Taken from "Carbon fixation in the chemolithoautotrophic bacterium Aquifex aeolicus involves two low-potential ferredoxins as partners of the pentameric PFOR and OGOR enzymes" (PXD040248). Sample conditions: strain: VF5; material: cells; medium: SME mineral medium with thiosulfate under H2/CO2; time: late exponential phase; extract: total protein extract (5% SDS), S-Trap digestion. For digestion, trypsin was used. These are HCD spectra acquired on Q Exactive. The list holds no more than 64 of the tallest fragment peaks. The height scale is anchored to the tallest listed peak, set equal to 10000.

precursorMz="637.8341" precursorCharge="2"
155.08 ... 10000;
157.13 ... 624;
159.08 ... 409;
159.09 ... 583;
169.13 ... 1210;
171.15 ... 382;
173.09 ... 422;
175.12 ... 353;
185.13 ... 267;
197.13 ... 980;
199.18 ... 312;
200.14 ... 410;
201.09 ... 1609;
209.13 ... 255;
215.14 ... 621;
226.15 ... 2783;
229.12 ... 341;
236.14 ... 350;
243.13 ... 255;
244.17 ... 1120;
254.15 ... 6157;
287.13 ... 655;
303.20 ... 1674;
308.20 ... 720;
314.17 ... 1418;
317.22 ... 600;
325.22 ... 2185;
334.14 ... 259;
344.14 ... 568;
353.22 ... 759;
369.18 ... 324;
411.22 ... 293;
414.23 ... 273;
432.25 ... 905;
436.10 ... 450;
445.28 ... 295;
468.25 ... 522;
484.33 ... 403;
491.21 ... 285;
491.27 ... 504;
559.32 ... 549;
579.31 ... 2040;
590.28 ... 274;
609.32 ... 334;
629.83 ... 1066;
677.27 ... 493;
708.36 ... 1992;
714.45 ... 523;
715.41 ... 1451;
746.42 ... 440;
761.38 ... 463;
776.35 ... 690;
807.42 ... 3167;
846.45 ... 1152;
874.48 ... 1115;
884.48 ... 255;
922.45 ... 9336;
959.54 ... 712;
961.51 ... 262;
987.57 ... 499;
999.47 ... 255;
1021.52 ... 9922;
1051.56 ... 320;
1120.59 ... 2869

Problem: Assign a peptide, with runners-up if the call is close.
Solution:
1. GPVVDVEFEGVK	99%

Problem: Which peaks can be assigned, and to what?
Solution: y3+ +GVK at 303.20; y4+ +E at 432.25; y5+ +F at 579.31; y6+ +E at 708.36; y7+ +V at 807.42; y8+ +D at 922.45; y9+ +V at 1021.52; y10+ +V at 1120.59; y11++ +P at 609.32; b2+ +GP at 155.08; b3+ +V at 254.15; b4+ +V at 353.22; b5+ +D at 468.25; y4-H2O+ at 414.23; b3-H2O+ at 236.14; a3+ at 226.15; a4+ at 325.22; internal PV-CO at 169.13; internal PV at 197.13; internal VE at 229.12; internal VVD at 314.17; internal FEG at 334.14; internal DVE at 344.14; internal PVVD at 411.22; internal DVEF at 491.21

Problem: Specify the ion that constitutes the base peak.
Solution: Ion b2+ is the peak at m/z 155.08: the first 2 residues (GP), charge 1+.

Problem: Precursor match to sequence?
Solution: -1.4 ppm, based on a calculated m/z of 637.8350.

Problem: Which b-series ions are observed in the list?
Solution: b2, b3, b4 and b5.